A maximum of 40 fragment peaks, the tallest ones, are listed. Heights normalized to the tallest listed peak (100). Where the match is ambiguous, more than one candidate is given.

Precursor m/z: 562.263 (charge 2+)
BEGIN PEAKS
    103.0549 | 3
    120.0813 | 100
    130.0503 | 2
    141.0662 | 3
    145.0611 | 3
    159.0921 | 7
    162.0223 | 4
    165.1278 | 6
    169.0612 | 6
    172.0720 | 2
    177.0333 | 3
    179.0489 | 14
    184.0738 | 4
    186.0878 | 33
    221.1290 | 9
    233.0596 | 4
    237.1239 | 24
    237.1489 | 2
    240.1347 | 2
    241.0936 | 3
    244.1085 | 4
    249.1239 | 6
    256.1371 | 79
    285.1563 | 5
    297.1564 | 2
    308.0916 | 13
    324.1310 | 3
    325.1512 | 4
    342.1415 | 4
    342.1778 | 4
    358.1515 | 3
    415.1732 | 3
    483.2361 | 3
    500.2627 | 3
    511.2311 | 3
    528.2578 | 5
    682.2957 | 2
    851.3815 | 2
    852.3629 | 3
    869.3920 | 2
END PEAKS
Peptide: ANVGWNGSTFA (0.99)
PTMs: none | Monoisotopic mass: 1122.5094 Da | Explained intensity: 59% | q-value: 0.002 | Protein's organism: Mus musculus | Residues the ladder does not order: A1-N2, N6-T9, F10-A11
Peak annotations: 120.08 = Imm-F, 145.06 = internal GS, 159.09 = Imm-W, 169.06 = b2-NH3, 172.07 = internal NG, 186.09 = b2, 221.13 = internal TF-CO, 237.12 = y2, 244.11 = internal GW, 249.12 = internal TF, 285.16 = b3, 325.15 = b4-NH3, 342.18 = b4, 358.15 = internal GWN, 415.17 = internal GWNG, 500.26 = a5, 511.23 = b5-NH3, 528.26 = b5, 682.30 = b7-NH3, 869.39 = b9-H2O

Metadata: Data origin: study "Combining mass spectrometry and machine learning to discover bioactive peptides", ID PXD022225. The analysed material came from Mus musculus. Sample conditions: material: liver; strain: C57BL/KS; genotype: Lepr db/+; health: lean control; time: age 15 weeks. No protease digestion was performed before the peptides were measured. Acquired with HCD fragmentation.